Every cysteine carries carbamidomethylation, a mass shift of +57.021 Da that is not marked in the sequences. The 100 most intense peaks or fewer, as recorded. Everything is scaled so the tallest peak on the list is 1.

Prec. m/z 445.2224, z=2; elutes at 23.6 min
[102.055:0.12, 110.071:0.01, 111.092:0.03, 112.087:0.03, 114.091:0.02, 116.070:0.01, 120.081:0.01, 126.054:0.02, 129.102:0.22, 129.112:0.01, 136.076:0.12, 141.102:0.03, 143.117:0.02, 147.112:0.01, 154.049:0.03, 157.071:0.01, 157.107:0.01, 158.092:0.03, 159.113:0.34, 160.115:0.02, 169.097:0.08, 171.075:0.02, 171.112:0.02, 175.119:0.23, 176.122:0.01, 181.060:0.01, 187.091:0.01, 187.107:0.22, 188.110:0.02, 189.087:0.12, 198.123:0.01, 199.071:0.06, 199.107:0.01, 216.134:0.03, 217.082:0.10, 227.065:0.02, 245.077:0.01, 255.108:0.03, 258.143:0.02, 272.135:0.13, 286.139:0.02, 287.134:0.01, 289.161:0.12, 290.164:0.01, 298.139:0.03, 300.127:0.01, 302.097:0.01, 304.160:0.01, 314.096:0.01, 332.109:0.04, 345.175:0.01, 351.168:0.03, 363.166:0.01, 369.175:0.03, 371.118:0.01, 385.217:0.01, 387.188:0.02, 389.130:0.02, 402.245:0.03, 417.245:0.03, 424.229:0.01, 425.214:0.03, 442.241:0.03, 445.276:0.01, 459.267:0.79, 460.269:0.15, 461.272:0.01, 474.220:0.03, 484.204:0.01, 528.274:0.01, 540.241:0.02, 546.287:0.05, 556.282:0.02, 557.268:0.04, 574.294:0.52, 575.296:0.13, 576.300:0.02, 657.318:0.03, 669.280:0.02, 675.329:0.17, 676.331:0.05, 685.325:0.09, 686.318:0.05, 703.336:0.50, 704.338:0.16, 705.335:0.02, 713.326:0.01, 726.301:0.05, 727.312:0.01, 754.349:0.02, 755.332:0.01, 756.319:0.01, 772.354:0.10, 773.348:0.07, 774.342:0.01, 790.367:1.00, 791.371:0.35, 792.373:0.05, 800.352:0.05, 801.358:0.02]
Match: VSEDGINR [0.99]
Modifications: none; Elemental formula: C35H60N12O15; Calculated mass: 888.4301 Da; Bond coverage: 7 of 7; Protein's organism: Homo sapiens; Order not shown by the fragments: none
Labelled peaks: 102.055 imm E; 112.087 imm R-NH3; 129.112 imm R; 143.117 internal GI-CO; 157.107 y1-H2O; 158.092 y1-NH3; 159.113 a2; 160.115 a2 13C; 169.097 b2-H2O; 171.112 internal GI; 175.119 y1; 176.122 y1 13C; 187.107 b2; 188.110 b2 13C; 189.087 internal SE-CO; 199.071 internal SE-H2O; 217.082 internal SE; 227.065 internal ED-H2O; 245.077 internal ED; 272.135 y2-NH3; 286.139 internal DGI; 289.161 y2; 290.164 y2 13C; 298.139 b3-H2O; 302.097 internal EDG; 314.096 internal SED-H2O; 332.109 internal SED; 385.217 y3-NH3; 389.130 internal SEDG; 402.245 y3; 442.241 y4-NH3; 459.267 y4; 460.269 y4 13C; 461.272 y4 13C2; 556.282 y5-H2O; 557.268 y5-NH3; 574.294 y5; 575.296 y5 13C; 576.300 y5 13C2; 685.325 y6-H2O; 703.336 y6; 704.338 y6 13C; 705.335 y6 13C2; 772.354 y7-H2O; 773.348 y7-NH3; 790.367 y7; 791.371 y7 13C; 792.373 y7 13C2

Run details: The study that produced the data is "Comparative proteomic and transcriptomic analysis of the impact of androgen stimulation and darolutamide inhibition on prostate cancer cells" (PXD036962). Species: Homo sapiens. Conditions of this sample: strain: VCaP; material: prostate cancer cell line. Cleaved with trypsin. Tandem mass spectra were obtained on Q Exactive Plus by means of HCD fragmentation.